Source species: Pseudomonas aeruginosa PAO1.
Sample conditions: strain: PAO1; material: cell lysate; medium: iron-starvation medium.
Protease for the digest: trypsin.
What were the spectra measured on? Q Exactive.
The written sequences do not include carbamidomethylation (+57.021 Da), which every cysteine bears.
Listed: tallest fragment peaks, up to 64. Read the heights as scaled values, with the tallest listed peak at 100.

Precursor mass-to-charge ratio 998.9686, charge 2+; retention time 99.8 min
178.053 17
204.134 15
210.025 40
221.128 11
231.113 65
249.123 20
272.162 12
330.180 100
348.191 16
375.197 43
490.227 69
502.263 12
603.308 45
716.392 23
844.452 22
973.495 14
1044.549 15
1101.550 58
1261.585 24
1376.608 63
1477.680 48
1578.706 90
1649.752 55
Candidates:
* FTVATTDCGAEQLLDGNGK, probability 99%
PTMs: only the fixed ones | Elemental formula: C83H133N23O32S | Calculated mass: 1995.9208 Da | Mass error: +0.9 ppm | Share of listed intensity explained: 86% | Cleavages seen: 13 of 18 | From protein: WG repeat-containing protein (PA3716, Q9HXS5) | Location: 511-529 | Taxon: Pseudomonas aeruginosa | Residues the ladder does not order: F1-T2, G9-A10, G16-N17, G18-K19
Identified fragments: 204.134 (y2); 375.197 (y4); 490.227 (y5); 603.308 (y6); 716.392 (y7); 844.452 (y8); 973.495 (y9); 1101.550 (y11); 1261.585 (y12); 1376.608 (y13); 1578.706 (y15); 1649.752 (y16); 249.123 (b2); 348.191 (b3); 231.113 (b2-H2O); 330.180 (b3-H2O); 502.263 (b5-H2O); 221.128 (a2); 272.162 (internal TVA)